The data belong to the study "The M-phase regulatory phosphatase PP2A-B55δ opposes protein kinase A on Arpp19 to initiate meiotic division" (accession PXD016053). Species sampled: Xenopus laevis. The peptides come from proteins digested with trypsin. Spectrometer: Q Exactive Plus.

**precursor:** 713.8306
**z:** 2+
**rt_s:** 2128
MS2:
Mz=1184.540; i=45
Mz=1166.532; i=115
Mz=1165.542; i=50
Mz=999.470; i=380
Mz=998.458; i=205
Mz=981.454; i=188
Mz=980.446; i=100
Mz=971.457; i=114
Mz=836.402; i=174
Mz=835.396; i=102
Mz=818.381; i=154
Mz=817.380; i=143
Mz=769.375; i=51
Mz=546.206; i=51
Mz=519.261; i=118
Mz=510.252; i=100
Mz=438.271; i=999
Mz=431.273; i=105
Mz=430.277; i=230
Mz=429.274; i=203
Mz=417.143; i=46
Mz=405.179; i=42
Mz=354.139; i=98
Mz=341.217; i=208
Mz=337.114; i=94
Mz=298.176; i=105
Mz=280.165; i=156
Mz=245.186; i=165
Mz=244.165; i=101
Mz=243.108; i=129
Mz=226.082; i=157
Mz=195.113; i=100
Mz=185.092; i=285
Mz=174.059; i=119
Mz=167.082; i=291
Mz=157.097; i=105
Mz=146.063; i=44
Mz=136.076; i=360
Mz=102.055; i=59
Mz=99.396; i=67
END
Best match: [Acetyl]-MENQISEDPPPK
Match probability: 0.99
Chemical formula: C60H95N15O23S
Share of listed intensity explained: 26%
Neutral mass: 1425.647 Da
Order not fixed by the main ion series: E2-N3, Q4-I5, S6-D8, P11-K12
Ions assigned:
102.055,imm(E)
146.063,a1
174.059,b1
244.165,y2
341.217,y3
417.143,b3
438.271,y4
769.375,y7